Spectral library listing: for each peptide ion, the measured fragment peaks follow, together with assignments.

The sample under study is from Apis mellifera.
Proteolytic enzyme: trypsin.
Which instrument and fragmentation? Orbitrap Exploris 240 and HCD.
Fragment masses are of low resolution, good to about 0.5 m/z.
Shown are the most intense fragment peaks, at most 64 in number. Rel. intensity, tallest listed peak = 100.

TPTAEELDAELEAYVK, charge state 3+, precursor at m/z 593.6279
<pre>
#1 136.21 | 47.9 [Imm-Y]
#2 147.16 | 55.0 [y1+]
#3 155.15 | 14.2
#4 159.17 | 27.4
#5 166.15 | 22.0
#6 171.19 | 18.1 [a2+]
#7 173.19 | 28.2
#8 181.14 | 13.9 [b2-H2O+]
#9 183.20 | 16.6
#10 187.16 | 34.1
#11 197.22 | 27.3
#12 199.21 | 32.4 [b2+]
#13 201.14 | 50.2
#14 215.21 | 33.5
#15 225.24 | 16.6
#16 228.22 | 18.8 [y2-H2O+]
#17 229.19 | 29.7 [y2-NH3+]
#18 235.21 | 36.6
#19 243.17 | 38.7
#20 246.20 | 57.8 [y2+]
#21 252.20 | 14.0
#22 268.17 | 20.9
#23 272.25 | 23.4 [a3+]
#24 285.21 | 15.1
#25 300.22 | 16.4 [b3+]
#26 314.22 | 40.8
#27 316.18 | 15.8
#28 330.20 | 14.4
#29 353.19 | 25.8
#30 354.20 | 17.5
#31 364.23 | 37.9
#32 371.32 | 32.8 [b4+]
#33 372.24 | 15.9
#34 381.24 | 17.4
#35 399.22 | 23.0
#36 409.30 | 40.4 [y3+]
#37 413.21 | 15.4
#38 443.26 | 16.2
#39 449.30 | 16.1
#40 472.24 | 13.7
#41 477.30 | 15.9
#42 480.34 | 71.0 [y4+]
#43 481.32 | 24.5 [y4+ isotope]
#44 482.25 | 19.9
#45 500.32 | 48.6 [b5+]
#46 501.32 | 17.1 [b5+ isotope]
#47 509.33 | 17.5
#48 528.30 | 22.9
#49 566.35 | 16.2
#50 609.33 | 86.9 [y5+]
#51 610.36 | 26.5 [y5+ isotope]
#52 611.34 | 33.4 [b6-H2O+]
#53 629.31 | 100.0 [b6+]
#54 630.27 | 27.8 [b6+ isotope]
#55 665.38 | 18.8
#56 722.48 | 97.2 [y6+]
#57 723.46 | 37.2 [y6+ isotope]
#58 724.42 | 20.0
#59 742.36 | 23.5 [b7+]
#60 851.55 | 36.4 [y7+]
#61 857.46 | 58.6 [b8+]
#62 858.50 | 26.3 [b8+ isotope]
#63 922.57 | 27.8 [y8+]
#64 928.44 | 14.5 [b9+]
</pre>
Probability: 0.98

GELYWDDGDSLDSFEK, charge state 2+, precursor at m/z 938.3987
<pre>
#1 147.16 | 31.0 [y1+]
#2 159.10 | 87.4
#3 175.21 | 19.8
#4 183.19 | 29.8
#5 185.16 | 31.0
#6 187.15 | 100.0 [b2+]
#7 191.18 | 19.8
#8 197.19 | 18.3
#9 199.16 | 18.2
#10 200.15 | 33.0
#11 201.10 | 29.2
#12 204.14 | 20.9
#13 211.26 | 26.2
#14 213.17 | 19.3
#15 216.19 | 21.8
#16 227.21 | 17.7
#17 228.21 | 21.4
#18 233.13 | 19.4
#19 240.19 | 23.2
#20 243.20 | 24.4
#21 244.23 | 21.9
#22 249.20 | 29.4
#23 257.13 | 22.4
#24 258.22 | 56.0 [y2-H2O+]
#25 260.19 | 17.1
#26 261.21 | 19.0
#27 262.19 | 27.4
#28 276.21 | 23.7 [y2+]
#29 277.25 | 33.1
#30 295.26 | 21.6
#31 298.21 | 27.0
#32 300.18 | 93.5 [b3+]
#33 301.23 | 29.9
#34 305.09 | 19.7
#35 312.18 | 18.7
#36 322.21 | 26.8
#37 328.14 | 24.5
#38 330.17 | 17.0
#39 339.28 | 19.3
#40 340.21 | 19.8
#41 350.30 | 25.1
#42 358.19 | 16.9
#43 373.22 | 18.1
#44 385.29 | 18.1
#45 391.22 | 18.3
#46 399.24 | 19.8
#47 423.21 | 18.4 [y3+]
#48 435.20 | 17.0 [a4+]
#49 457.21 | 16.8
#50 463.20 | 18.8 [b4+]
#51 472.17 | 19.8
#52 482.31 | 17.7
#53 510.23 | 37.5 [y4+]
#54 511.24 | 23.2
#55 625.36 | 42.0 [y5+]
#56 626.29 | 40.8
#57 739.39 | 24.1
#58 825.46 | 28.0 [y7+]
#59 826.48 | 21.9
#60 997.55 | 22.7 [y9+]
#61 1227.60 | 54.9 [y11+]
#62 1228.61 | 30.2 [y11+ isotope]
#63 1413.72 | 32.2 [y12+]
#64 1414.70 | 21.0 [y12+ isotope]
</pre>
Probability: 0.99

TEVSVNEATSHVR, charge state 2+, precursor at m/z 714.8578
<pre>
#1 129.20 | 20.5
#2 130.18 | 15.1
#3 136.20 | 21.2
#4 138.17 | 17.1
#5 147.18 | 17.7
#6 159.17 | 15.7
#7 175.21 | 20.6 [y1+]
#8 185.26 | 18.9
#9 187.20 | 22.8
#10 199.18 | 18.4
#11 200.21 | 11.4
#12 202.14 | 14.4
#13 203.17 | 47.3 [a2+]
#14 213.22 | 18.7 [b2-H2O+]
#15 215.16 | 12.8
#16 217.18 | 12.9
#17 219.19 | 21.5
#18 227.19 | 15.2
#19 228.24 | 15.4
#20 229.21 | 12.3
#21 231.16 | 100.0 [b2+]
#22 241.20 | 12.1
#23 242.21 | 18.0
#24 243.21 | 12.1
#25 244.20 | 22.9
#26 245.21 | 32.8
#27 258.16 | 11.3
#28 259.15 | 15.2
#29 263.13 | 12.6
#30 270.19 | 14.5
#31 283.21 | 14.8
#32 294.23 | 11.7
#33 315.29 | 16.0
#34 330.28 | 16.9 [b3+]
#35 334.16 | 28.3
#36 335.19 | 24.8
#37 336.21 | 15.5
#38 356.19 | 16.9
#39 357.23 | 11.5
#40 371.22 | 11.1
#41 374.23 | 21.7
#42 381.25 | 18.0
#43 382.23 | 15.8
#44 399.29 | 30.3 [b4-H2O+]
#45 405.23 | 19.2
#46 406.26 | 18.6
#47 417.29 | 11.0 [b4+]
#48 433.22 | 15.2
#49 434.24 | 18.0
#50 455.25 | 12.0
#51 470.33 | 13.2
#52 498.32 | 16.7 [b5-H2O+ or y4+]
#53 599.38 | 16.0 [y5+]
#54 600.38 | 15.5
#55 670.40 | 34.0 [y6+]
#56 697.46 | 14.2
#57 799.53 | 19.5 [y7+]
#58 913.55 | 65.2 [y8+]
#59 914.58 | 23.1 [y8+ isotope]
#60 1012.70 | 19.5 [y9+]
#61 1013.68 | 11.0 [y9+ isotope]
#62 1099.67 | 44.2 [y10+]
#63 1100.66 | 21.4 [y10+ isotope]
#64 1198.72 | 14.2 [y11+]
</pre>
Probability: 0.99